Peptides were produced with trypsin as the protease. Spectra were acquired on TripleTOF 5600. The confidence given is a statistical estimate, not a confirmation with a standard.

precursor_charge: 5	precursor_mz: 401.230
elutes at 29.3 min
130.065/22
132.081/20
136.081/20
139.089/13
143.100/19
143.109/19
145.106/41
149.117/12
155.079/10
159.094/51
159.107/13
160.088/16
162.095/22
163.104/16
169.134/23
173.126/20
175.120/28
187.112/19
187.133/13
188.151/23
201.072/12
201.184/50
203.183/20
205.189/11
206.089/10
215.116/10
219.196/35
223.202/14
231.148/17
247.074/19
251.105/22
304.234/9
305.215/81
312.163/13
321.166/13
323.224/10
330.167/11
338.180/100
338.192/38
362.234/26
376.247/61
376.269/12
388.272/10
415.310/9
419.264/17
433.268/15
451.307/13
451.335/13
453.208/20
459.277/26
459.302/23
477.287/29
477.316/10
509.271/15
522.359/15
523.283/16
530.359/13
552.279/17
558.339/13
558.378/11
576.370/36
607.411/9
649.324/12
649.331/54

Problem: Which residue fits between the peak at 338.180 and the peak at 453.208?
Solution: It works out to 115.028, which fits aspartate (D) (residue mass 115.027).

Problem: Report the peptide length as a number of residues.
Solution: Number of residues: 12.

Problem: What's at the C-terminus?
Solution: R, that is, arginine.

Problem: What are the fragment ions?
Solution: y1 (175.120), y2 (338.180), y3 (453.208), y4 (552.279), y5 (649.331), b1 (376.247), b3 (576.370), whole tag (305.215)

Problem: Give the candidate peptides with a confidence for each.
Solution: [+304.2054]-ATVMDVK[+304.2054]PVDYR
Confidence: confident, 99%

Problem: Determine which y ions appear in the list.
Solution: y1, y2, y3, y4 and y5.